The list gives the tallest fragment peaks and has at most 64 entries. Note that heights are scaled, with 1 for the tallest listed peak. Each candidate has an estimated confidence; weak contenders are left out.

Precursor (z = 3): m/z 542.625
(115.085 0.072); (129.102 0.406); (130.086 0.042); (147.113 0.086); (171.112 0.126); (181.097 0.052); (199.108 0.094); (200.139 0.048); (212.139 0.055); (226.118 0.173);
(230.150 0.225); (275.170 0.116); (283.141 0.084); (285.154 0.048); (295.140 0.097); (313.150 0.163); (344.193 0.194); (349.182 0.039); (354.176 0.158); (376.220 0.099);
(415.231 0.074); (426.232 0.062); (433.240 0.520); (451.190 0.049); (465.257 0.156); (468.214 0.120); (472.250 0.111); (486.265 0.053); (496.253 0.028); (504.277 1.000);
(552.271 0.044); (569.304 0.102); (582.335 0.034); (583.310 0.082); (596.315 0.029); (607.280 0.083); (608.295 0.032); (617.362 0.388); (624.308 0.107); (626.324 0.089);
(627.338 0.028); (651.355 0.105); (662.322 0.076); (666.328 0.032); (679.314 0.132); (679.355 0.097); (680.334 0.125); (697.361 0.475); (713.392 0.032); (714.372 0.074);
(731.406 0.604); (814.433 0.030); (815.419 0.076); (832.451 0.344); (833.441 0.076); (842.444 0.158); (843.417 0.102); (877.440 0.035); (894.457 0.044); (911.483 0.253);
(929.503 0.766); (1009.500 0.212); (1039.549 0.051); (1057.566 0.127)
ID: TKNPQGAPTNLAGTGAK
Estimated probability: 99%
Mods: none | Chemical formula: C68H116N22O24 | Share of listed intensity explained: 81% | Bonds covered: 13 of 16 | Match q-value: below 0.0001 | Species: Sordaria macrospora
Peak identities:
(115.085 0.072) <?>; (129.102 0.406) <y1-18>; (130.086 0.042) <y1-17>; (147.113 0.086) <y1>; (171.112 0.126) <int. PT-28>; (181.097 0.052) <int. PT-18>; (199.108 0.094) <int. PT>; (200.139 0.048) <y2-18>; (212.139 0.055) <b2-18>; (226.118 0.173) <int. PQ>;
(230.150 0.225) <b2>; (275.170 0.116) <y3>; (283.141 0.084) <int. PQG>; (285.154 0.048) <b5(2+)>; (295.140 0.097) <int. PTN-18>; (313.150 0.163) <int. PTN>; (344.193 0.194) <b3>; (349.182 0.039) <b7(2+)>; (354.176 0.158) <int. PQGA>; (376.220 0.099) <y4>;
(415.231 0.074) <y5-18>; (426.232 0.062) <int. PTNL>; (433.240 0.520) <y5>; (451.190 0.049) <?>; (465.257 0.156) <y10(2+)>; (468.214 0.120) <?>; (472.250 0.111) <?>; (486.265 0.053) <y6-18>; (496.253 0.028) <b10-18(2+)>; (504.277 1.000) <y6>;
(552.271 0.044) <?>; (569.304 0.102) <b5>; (582.335 0.034) <?>; (583.310 0.082) <?>; (596.315 0.029) <?>; (607.280 0.083) <?>; (608.295 0.032) <?>; (617.362 0.388) <y7>; (624.308 0.107) <?>; (626.324 0.089) <b6>;
(627.338 0.028) <?>; (651.355 0.105) <?>; (662.322 0.076) <?>; (666.328 0.032) <?>; (679.314 0.132) <?>; (679.355 0.097) <b7-18>; (680.334 0.125) <b7-17>; (697.361 0.475) <b7>; (713.392 0.032) <y8-18>; (714.372 0.074) <y8-17>;
(731.406 0.604) <y8>; (814.433 0.030) <y9-18>; (815.419 0.076) <y9-17>; (832.451 0.344) <y9>; (833.441 0.076) <?>; (842.444 0.158) <?>; (843.417 0.102) <?>; (877.440 0.035) <?>; (894.457 0.044) <?>; (911.483 0.253) <?>;
(929.503 0.766) <y10>; (1009.500 0.212) <b10>; (1039.549 0.051) <y12-18>; (1057.566 0.127) <y12>

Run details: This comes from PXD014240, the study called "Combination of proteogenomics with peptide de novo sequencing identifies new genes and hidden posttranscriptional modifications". Sample origin: Sordaria macrospora. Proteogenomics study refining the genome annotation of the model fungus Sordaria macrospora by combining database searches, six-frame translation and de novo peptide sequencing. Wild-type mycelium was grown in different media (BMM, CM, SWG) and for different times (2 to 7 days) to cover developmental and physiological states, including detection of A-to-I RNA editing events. Conditions of this sample: strain: R19027 (wild type); genotype: wild type; genome: PRJNA391581; material: mycelium; time: 7 days; medium: BMM liquid medium; method: trypsin digestion, pH 8. Enzyme used for proteolysis: trypsin.